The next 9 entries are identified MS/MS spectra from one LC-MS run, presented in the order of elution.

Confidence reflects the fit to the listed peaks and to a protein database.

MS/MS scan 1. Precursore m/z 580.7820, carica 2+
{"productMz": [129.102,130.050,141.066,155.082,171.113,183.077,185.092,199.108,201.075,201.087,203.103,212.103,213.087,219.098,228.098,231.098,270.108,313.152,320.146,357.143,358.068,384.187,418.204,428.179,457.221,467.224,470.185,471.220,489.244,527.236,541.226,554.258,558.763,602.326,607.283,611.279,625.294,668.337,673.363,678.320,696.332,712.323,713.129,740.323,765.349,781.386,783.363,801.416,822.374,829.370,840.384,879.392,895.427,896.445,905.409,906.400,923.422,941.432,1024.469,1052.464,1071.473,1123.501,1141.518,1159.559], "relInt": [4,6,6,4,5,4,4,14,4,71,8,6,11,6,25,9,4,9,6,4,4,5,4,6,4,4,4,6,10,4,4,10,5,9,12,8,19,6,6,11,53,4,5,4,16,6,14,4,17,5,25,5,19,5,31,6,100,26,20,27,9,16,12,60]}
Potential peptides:
  ETEQALANER | 0.90
Explained intensity: 9%; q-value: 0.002; Organism: Homo sapiens; Neutral mass: 1159.549 Da
Fragment annotation: a2 203.10 | b2-18 213.09 | b2 231.10 | y3 418.20 | y8-17^2 457.22 | b4-18 470.19 | y4 489.24 | b5-18 541.23 | y5 602.33 | y6 673.36 | y7 801.42

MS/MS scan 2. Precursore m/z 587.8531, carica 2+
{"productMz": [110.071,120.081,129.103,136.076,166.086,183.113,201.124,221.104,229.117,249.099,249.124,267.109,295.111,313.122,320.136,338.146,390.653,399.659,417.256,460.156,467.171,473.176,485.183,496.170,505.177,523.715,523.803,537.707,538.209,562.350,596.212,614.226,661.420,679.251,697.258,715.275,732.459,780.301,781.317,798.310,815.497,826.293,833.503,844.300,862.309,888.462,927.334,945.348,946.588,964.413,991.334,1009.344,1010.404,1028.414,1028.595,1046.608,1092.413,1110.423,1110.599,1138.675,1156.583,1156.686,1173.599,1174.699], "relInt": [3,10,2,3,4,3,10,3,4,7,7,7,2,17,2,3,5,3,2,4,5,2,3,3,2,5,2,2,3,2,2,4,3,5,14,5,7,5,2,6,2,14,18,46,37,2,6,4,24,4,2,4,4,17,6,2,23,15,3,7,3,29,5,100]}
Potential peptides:
  EVITAVRKMK | 0.90
Explained intensity: 32%; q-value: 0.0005; Organism: Homo sapiens; Neutral mass: 1173.692 Da
Fragment annotation: y1-18 129.10 | a2 201.12 | b2 229.12 | y7^2 417.26 | y4 562.35 | y5 661.42 | y6 732.46 | y7-18 815.50 | y7 833.50 | y8 946.59 | b9 1028.60 | p 1174.70

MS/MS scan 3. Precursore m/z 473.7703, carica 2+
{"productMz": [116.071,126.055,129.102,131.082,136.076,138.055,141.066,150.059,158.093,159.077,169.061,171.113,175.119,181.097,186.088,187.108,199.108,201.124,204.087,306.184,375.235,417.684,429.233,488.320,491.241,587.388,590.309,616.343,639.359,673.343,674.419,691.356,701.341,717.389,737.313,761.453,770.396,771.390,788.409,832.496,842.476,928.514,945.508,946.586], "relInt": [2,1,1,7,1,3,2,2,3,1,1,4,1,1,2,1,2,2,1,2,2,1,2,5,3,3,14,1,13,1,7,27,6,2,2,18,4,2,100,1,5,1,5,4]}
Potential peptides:
  NASSVIVTR | 0.99
Explained intensity: 16%; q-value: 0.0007; Organism: Homo sapiens; Neutral mass: 945.526 Da
Fragment annotation: a2 158.09 | b2-17 169.06 | y1 175.12 | b2 186.09 | y3 375.24 | y4 488.32 | y5 587.39 | y6 674.42 | y7 761.45 | y8 832.50
Another precursor seems to contribute: SAPTVRNAM, 2+, precursor 473.74. Ions: y1 150.06 | b2 159.08 | y4 491.24 | y5 590.31 | y6 691.36 | y7 788.41

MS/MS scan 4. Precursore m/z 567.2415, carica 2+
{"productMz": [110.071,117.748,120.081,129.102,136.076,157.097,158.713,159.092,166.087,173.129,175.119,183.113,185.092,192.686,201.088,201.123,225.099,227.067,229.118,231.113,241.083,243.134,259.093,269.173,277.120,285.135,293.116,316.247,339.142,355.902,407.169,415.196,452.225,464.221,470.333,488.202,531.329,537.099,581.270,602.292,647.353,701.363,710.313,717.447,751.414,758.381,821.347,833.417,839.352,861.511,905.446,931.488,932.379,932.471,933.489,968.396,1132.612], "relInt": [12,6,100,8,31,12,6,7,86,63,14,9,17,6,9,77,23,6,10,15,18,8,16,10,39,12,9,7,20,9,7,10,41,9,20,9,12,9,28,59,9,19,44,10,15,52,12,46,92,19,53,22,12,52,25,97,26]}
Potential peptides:
  SHNIEEEEF | 0.99
Explained intensity: 43%; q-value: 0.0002; Organism: Homo sapiens; Neutral mass: 1132.468 Da
Fragment annotation: H immonium 110.07 | F immonium 120.08 | y1 166.09 | b2 225.10 | int. EE-18 241.08 | int. IE 243.13 | int. EE 259.09 | y2-18 277.12 | b3 339.14 | b4 452.23 | b5 581.27 | b6 710.31 | b7-18 821.35 | b7 839.35 | b8 968.40

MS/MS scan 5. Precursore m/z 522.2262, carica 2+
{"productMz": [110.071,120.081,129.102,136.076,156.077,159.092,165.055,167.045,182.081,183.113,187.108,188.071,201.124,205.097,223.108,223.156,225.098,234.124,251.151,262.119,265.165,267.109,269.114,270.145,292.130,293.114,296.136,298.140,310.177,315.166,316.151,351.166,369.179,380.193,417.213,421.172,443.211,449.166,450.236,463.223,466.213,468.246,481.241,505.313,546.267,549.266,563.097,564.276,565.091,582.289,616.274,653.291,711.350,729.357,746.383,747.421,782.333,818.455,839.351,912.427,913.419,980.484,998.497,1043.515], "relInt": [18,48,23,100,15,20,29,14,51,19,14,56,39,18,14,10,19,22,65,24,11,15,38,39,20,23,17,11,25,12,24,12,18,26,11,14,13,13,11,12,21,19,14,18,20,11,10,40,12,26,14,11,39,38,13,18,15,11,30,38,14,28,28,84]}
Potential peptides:
  SHALEDEGW | 0.90
Explained intensity: 11%; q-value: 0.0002; Organism: Homo sapiens; Neutral mass: 1042.438 Da
Fragment annotation: H immonium 110.07 | W immonium 159.09 | y1 205.10 | b2 225.10 | y2 262.12 | b3 296.14 | b6 653.29 | b7 782.33 | b8 839.35

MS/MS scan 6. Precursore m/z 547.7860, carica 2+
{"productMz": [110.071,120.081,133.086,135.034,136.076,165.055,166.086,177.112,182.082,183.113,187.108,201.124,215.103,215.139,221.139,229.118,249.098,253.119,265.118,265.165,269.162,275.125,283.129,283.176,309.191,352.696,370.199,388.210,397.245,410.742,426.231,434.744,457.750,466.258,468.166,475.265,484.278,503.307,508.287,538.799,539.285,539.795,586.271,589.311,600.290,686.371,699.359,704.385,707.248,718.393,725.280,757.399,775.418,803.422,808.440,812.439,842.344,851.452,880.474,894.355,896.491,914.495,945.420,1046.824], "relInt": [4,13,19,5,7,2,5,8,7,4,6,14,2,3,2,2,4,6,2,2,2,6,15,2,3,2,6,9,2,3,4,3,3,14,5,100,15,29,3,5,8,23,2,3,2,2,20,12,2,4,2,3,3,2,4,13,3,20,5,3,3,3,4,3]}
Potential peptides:
  HHIPDVITY | 0.99
Explained intensity: 19%; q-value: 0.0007; Organism: Homo sapiens; Neutral mass: 1093.557 Da
Fragment annotation: H immonium 110.07 | Y immonium 136.08 | y1 182.08 | y2-18 265.12 | b2 275.13 | y2 283.13 | b3-18 370.20 | b3 388.21 | b5 600.29 | b6 699.36 | b7 812.44

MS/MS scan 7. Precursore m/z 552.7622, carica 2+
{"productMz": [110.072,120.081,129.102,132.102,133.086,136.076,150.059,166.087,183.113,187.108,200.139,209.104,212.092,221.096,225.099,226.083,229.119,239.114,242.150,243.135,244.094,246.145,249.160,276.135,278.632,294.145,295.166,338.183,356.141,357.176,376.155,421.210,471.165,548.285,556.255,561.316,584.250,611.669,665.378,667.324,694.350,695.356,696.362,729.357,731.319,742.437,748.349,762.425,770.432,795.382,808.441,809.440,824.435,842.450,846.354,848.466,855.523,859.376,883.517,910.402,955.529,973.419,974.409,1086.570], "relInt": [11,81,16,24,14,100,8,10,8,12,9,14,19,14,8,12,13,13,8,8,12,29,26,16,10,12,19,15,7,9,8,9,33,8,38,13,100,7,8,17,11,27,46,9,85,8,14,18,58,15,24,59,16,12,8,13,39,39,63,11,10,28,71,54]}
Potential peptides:
  AHM[Oxidation]DIFQNL | 0.99
Explained intensity: 36%; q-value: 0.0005; Organism: Homo sapiens; Neutral mass: 1103.510 Da
Fragment annotation: H immonium 110.07 | F immonium 120.08 | y1 132.10 | b2 209.10 | y2-17 229.12 | y2 246.15 | b3 356.14 | y3-17 357.18 | int. M[Oxidation]DI 376.16 | b4 471.17 | a5 556.26 | b5 584.25 | b6-64 667.32 | b6 731.32 | b7-64 795.38 | b7 859.38 | b8 973.42

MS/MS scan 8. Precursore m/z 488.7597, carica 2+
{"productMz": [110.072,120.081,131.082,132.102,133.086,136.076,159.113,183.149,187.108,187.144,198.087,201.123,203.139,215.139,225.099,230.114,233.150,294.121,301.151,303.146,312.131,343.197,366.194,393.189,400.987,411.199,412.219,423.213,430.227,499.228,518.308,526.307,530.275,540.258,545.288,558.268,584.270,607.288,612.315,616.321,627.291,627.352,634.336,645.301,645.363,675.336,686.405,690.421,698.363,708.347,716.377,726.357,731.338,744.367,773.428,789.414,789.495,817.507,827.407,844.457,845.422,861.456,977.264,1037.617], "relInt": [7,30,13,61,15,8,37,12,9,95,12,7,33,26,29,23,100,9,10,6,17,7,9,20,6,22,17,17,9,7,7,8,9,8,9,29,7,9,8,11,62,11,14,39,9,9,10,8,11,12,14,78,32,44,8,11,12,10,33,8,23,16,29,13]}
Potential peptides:
  SHSVFSVTI | 0.99
Explained intensity: 56%; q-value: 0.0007; Organism: Homo sapiens; Neutral mass: 975.505 Da
Fragment annotation: H immonium 110.07 | F immonium 120.08 | y1 132.10 | int. SV-28 159.11 | int. SV 187.11 | int. VT 201.12 | y2-18 215.14 | b2 225.10 | y2 233.15 | b3-18 294.12 | b3 312.13 | b4-18 393.19 | b4 411.20 | b8^2 423.21 | a5 530.28 | b5-18 540.26 | b5 558.27 | b6-18 627.29 | b6 645.30 | a7 716.38 | b7-18 726.36 | b7 744.37 | b8-18 827.41 | b8 845.42

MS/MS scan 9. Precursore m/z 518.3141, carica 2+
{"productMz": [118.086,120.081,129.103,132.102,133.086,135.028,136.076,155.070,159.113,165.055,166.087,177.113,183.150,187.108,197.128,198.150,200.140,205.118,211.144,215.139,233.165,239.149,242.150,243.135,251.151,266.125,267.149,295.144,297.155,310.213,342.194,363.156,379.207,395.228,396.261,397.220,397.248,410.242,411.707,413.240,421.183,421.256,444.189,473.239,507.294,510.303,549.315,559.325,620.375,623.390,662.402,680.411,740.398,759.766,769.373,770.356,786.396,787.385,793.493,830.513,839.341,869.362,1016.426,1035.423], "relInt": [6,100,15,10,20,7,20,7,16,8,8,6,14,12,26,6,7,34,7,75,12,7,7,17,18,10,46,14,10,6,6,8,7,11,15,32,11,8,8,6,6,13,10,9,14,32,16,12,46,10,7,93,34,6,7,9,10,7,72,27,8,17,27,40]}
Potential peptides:
  EIIGIIHQL | 0.99
Explained intensity: 33%; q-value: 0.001; Organism: Homo sapiens; Neutral mass: 1034.614 Da
Fragment annotation: y1 132.10 | a2 215.14 | y2-18 242.15 | b2 243.14 | y3-18 379.21 | b4-18 395.23 | y3 397.22 | y7^2 397.25 | b4 413.24 | int. GIIH 421.26 | y4 510.30 | y5 623.39 | y6 680.41 | y7 793.49

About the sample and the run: Species sampled: Homo sapiens. Frozen tumour tissue was homogenised and lysed in CHAPS. MHC I complexes were immunoprecipitated with W6/32, eluted with acid and peptides desalted on C18 stage tips. Runs used a nanoLC Aurora 25 cm C18 column with a 106 min gradient on an Orbitrap Ascend in DDA mode. Recorded for this sample: material: primary tumor tissue (colon); clinical group: colorectal adenocarcinoma; extract: HLA class I peptides (W6/32 immunoprecipitation). Prep note: protease digestion skipped. Acquisition instrument: Orbitrap Ascend.